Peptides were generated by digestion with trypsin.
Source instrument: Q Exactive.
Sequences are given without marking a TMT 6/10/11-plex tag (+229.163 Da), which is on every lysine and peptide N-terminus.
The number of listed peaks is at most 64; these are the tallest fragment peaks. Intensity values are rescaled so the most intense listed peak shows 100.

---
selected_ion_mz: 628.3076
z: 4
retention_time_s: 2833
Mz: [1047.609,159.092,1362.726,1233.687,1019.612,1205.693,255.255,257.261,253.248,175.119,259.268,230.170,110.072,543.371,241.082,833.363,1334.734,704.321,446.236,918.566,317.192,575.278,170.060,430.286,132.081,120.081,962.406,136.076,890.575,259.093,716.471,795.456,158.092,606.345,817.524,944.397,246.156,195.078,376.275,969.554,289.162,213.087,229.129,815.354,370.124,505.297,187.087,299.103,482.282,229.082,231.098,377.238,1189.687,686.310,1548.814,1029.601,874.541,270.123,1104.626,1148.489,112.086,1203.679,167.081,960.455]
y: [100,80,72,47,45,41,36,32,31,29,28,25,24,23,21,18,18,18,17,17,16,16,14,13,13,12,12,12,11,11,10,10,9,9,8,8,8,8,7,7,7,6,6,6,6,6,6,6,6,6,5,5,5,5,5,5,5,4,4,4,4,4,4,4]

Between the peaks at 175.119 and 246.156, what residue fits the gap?
The two peaks differ by 71.037; this matches alanine (A), residue mass 71.037.

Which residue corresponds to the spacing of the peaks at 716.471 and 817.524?
The step is 101.053; threonine (T) has residue mass 101.048 and matches it.

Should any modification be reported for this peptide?
None.

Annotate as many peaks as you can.
y1 +R 175.119
y2 +A 246.156
y3 +A 317.192
y4 +E 446.236
y5 +E 575.278
y6 +E 704.321
y7 +E 833.363
y8 +E 962.406
y9 +W 1148.489
b2 +KE 716.471
b3 +T 817.524
b4 +T 918.566
b5 +E 1047.609
b6 +W 1233.687
b7 +E 1362.726
b8 +W 1548.814
y1-NH3 158.092
y2-NH3 229.129
y6-H2O 686.310
y7-H2O 815.354
y8-H2O 944.397
b5-H2O 1029.601
a4 890.575
a5 1019.612
a6 1205.693
a7 1334.734
internal ET-H2O 213.087
internal ET 231.098
internal EE-H2O 241.082
internal EE 259.093
Imm-R-NH3 112.086
Imm-W 159.092
tag ion 230.170

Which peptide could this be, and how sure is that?
  KETTEWEWEEEEEAAR	99%

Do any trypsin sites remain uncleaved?
The chain stayed uncut after K1, which makes 1.

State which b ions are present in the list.
b2, b3, b4, b5, b6, b7 and b8.

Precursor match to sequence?
The calculated value is m/z 628.3076, and the resulting error is -0.1 ppm.

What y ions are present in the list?
y1, y2, y3, y4, y5, y6, y7, y8 and y9.